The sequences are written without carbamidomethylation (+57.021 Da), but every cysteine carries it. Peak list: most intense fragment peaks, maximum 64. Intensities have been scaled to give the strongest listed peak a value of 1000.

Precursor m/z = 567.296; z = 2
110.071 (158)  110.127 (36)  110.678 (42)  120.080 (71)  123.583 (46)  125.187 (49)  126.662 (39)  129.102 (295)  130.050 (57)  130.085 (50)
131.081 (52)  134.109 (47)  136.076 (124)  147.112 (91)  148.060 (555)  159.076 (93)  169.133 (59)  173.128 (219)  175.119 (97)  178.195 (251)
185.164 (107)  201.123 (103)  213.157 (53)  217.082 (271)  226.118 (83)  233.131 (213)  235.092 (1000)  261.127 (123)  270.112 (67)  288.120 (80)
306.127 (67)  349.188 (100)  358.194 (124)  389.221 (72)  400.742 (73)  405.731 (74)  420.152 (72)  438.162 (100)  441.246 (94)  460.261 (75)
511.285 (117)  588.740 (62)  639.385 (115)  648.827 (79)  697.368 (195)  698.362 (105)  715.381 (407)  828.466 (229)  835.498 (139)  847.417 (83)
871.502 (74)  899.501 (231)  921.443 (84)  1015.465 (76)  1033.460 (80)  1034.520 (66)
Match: M(+15.99)IKPQTLASE (firm, 99%)
Formula: C48H84N12O17S
Calculated monoisotopic mass: 1132.5798 Da
Bonds covered: 6 of 9
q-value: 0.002
Protein's organism: Homo sapiens
Specificity: one end was not made by the enzyme
Order not shown by the fragments: M1-I2, P4-T6
Peak assignments: 148.060 [y1], 235.092 [y2], 306.127 [y3], 261.127 [b2], 389.221 [b3], 715.381 [b6], 358.194 [b6²⁺], 828.466 [b7], 899.501 [b8], 130.050 [y1-H2O], 217.082 [y2-H2O], 288.120 [y3-H2O], 697.368 [b6-H2O], 349.188 [b6-H2O²⁺], 405.731 [b7-H2O²⁺], 835.498 [b8-CH4SO], 441.246 [b8-H2O²⁺], 233.131 [a2], 871.502 [a8], 131.081 [int. AS-CO], 159.076 [int. AS], 226.118 [int. PQ], 511.285 [int. PQTLA]

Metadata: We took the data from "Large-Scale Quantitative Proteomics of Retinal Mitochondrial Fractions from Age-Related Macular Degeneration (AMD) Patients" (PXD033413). Biological source: Homo sapiens. Conditions of this sample: material: retinal pigment epithelium, organelle-enriched fraction; clinical group: no AMD (Minnesota Grading System stage 1). Protease used: trypsin. The instrument in this experiment was Orbitrap Fusion Lumos.